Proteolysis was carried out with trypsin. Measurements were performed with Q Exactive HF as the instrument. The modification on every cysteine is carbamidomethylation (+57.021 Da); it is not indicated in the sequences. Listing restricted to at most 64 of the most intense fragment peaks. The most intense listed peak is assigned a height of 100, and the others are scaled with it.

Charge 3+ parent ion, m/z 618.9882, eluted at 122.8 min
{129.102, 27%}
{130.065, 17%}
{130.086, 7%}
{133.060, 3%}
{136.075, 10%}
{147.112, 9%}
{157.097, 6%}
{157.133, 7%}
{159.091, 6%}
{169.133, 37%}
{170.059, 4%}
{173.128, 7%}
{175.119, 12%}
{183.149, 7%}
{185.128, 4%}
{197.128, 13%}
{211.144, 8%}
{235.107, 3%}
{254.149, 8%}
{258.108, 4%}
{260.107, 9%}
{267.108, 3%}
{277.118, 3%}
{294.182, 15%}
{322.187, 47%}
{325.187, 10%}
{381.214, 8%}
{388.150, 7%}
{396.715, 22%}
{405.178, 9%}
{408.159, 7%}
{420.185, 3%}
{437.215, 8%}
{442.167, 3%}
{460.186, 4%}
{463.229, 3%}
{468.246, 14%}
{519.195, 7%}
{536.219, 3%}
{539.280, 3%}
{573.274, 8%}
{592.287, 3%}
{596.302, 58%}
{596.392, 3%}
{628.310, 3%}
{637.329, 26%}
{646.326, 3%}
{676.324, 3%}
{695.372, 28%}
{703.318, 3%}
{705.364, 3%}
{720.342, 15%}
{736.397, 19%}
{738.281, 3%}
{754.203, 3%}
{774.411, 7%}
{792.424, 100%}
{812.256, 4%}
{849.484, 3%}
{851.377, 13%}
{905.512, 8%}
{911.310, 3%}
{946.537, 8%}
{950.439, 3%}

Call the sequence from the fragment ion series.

In neutral form, the 3+ precursor at m/z 618.9882 has a mass of 1853.943 Da.

y ladder, read from the C-terminal end, beginning with water plus a proton (19.018):
y1 147.112: +128.094 = K
y2 294.182: +147.070 = F
y3 381.214: +87.032 = S
y4 468.246: +87.032 = S
y5 539.280: +71.034 = A
y6 596.302: +57.022 = G
y7 695.372: +99.070 = V
y8 792.424: +97.052 = P
y9 905.512: +113.088 = L/I
How far from the last y ion to MH+? 949.44 = a gap, left open

b-ion ladder, read starting at the N-terminus, from a single proton (1.007):
b2 185.128: +184.121 = a gap, perhaps A + L/I
b? 573.274: +388.146 = a gap, left open
b? 720.342: +147.068 = F
b? 851.377: +131.035 = M
b? 950.439: +99.062 = V

From these steps alone: (184.121 Da)(388.146 Da)FMVLPVGASSFK. L is written for L/I.

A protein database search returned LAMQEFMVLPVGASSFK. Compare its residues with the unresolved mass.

Gap 184.121 -> LA (184.121)
Gap 388.146 -> MQE (388.142)
The whole peptide comes to 1853.942 Da, against 1853.943 measured.

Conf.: 99%
Assignments:
ion	m/z
y1-H2O	129.102
y1-NH3	130.086
y1	147.112
int VG	157.097
a2	157.133
int PV-CO	169.133
int LP-CO	183.149
b2	185.128
int PV	197.128
int LP	211.144
int SF	235.107
int PVG	254.149
int QE	258.108
int MQ	260.107
int EF	277.118
y2	294.182
int PVGA	325.187
y3	381.214
y8 2+	396.715
int QEF	405.178
int EFM	408.159
int AMQE	460.186
y4	468.246
int MQEF	536.219
y5	539.280
b5	573.274
y6	596.302
y7	695.372
b6-NH3	703.318
b6	720.342
y8-H2O	774.411
y8	792.424
b7	851.377
y9	905.512
b8	950.439